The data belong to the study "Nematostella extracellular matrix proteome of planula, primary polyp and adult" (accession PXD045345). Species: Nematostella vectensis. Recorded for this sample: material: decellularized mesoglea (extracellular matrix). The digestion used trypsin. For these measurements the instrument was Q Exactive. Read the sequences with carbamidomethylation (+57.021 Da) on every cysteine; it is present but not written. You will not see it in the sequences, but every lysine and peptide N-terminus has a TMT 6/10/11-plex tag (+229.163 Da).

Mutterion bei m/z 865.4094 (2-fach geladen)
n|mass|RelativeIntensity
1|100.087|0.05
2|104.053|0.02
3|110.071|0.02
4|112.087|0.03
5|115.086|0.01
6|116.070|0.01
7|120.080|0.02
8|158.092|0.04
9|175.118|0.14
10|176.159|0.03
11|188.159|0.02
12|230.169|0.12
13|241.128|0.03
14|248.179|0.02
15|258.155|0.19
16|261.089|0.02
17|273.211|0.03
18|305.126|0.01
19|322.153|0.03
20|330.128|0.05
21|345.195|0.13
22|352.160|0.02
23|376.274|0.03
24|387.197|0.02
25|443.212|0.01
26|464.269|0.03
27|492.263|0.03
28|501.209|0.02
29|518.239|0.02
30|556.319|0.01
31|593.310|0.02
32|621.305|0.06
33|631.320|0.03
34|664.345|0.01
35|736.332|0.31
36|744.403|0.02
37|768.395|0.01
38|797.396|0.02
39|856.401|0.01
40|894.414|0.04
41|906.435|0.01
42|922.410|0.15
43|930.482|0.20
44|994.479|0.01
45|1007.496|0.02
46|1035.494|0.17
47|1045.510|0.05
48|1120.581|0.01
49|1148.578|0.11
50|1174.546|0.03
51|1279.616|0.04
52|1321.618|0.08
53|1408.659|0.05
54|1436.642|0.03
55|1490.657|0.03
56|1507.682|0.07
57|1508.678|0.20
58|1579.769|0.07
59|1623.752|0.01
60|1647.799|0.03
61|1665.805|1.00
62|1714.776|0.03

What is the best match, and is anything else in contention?
DFEDWLLMEM[Oxidation]R
Probability correct: 99%
Lower-ranked matches: nothing close

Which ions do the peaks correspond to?
  175.118 y1
  322.153 y2
  994.479 y7
  345.195 b1
  492.263 b2
  621.305 b3
  736.332 b4
  922.410 b5
  1035.494 b6
  1148.578 b7
  1279.616 b8
  1408.659 b9
  158.092 y1-17
  258.155 y2-64
  305.126 y2-17
  387.197 y3-64
  518.239 y4-64
  631.320 y5-64
  744.403 y6-64
  930.482 y7-64
  1045.510 y8-64
  1174.546 y9-64
  1321.618 y10-64
  464.269 a2
  593.310 a3
  894.414 a5
  1007.496 a6
  1120.581 a7
  856.401 p-18^2
  104.053 Imm-M
  112.087 Imm-R-17
  120.080 Imm-F
  230.169 intact tag

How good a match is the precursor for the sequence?
A theoretical m/z of 865.4100 puts the error at -0.7 ppm.

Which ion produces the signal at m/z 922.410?
The annotation at m/z 922.410 is b5, which stands for the first 5 residues (DFEDW), charge 1+.

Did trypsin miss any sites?
None.